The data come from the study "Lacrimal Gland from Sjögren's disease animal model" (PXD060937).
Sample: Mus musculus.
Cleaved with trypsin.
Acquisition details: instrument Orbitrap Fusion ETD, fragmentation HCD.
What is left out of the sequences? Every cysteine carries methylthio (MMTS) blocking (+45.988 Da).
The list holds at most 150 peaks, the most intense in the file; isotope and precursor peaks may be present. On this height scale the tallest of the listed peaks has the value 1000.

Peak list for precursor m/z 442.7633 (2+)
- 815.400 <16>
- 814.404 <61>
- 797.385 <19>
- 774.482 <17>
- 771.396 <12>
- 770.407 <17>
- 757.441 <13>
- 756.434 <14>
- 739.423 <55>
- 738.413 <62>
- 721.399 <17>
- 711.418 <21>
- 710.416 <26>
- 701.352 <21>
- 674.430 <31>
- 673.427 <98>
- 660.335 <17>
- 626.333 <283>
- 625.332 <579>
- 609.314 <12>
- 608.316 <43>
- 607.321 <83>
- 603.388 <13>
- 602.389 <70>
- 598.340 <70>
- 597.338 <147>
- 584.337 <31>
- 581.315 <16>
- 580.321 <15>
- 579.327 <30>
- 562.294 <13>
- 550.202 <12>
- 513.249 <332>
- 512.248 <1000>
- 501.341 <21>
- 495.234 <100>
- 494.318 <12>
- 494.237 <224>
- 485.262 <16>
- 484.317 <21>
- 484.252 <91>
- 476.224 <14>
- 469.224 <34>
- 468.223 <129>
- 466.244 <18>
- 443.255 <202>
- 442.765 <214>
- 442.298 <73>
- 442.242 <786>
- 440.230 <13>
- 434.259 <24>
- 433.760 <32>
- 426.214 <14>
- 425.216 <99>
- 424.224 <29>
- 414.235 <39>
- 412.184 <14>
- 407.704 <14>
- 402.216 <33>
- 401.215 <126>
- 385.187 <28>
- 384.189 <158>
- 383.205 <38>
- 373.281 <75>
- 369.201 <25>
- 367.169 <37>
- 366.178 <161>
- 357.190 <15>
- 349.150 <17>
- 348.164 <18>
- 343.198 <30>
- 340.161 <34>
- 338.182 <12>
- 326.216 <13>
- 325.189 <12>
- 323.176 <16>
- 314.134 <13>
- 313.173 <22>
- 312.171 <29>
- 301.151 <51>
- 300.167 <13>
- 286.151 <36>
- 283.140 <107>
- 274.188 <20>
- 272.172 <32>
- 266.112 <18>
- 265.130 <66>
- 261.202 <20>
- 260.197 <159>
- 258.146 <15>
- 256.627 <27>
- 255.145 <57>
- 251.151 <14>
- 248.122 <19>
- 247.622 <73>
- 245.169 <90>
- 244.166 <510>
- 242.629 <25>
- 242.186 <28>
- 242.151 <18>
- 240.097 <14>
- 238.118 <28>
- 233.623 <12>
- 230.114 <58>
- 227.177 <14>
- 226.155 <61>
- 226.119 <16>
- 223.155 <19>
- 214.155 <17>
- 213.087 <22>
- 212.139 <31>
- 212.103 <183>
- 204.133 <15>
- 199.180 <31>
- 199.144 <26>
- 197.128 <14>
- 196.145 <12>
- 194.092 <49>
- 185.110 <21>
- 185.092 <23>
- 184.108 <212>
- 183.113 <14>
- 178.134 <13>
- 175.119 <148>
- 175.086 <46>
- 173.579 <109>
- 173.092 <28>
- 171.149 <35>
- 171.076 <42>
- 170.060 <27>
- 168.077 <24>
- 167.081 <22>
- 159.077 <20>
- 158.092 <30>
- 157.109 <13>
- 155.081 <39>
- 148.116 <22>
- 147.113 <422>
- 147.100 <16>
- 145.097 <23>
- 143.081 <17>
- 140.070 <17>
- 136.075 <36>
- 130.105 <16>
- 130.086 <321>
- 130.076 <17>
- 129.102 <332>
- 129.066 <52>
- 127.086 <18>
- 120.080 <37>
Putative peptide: RPEEIIK [75%]
Observed mass: 883.512 Da
Assigned peaks:
  147.113 y1
  260.197 y2
  373.281 y3
  383.205 b3
  512.248 b4
  256.627 b4++
  625.332 b5
  738.413 b6
  129.102 y1-H2O
  130.086 y1-NH3
  242.186 y2-H2O
  484.317 y4-H2O
  710.416 y6-H2O
  366.178 b3-NH3
  494.237 b4-H2O
  247.622 b4-H2O++
  607.321 b5-H2O
  484.252 a4
  597.338 a5
  433.760 precursor-H2O++
  442.765 precursor++
  199.180 int. II-CO
  227.177 int. II
  485.262 int. EEII
  130.105 y1-H2O isotope
  148.116 y1 isotope
  248.122 b4-H2O++ isotope
  261.202 y2 isotope
  434.259 precursor-H2O++ isotope
  513.249 b4 isotope
  598.340 a5 isotope
  626.333 b5 isotope
  711.418 y6-H2O isotope
  739.423 b6 isotope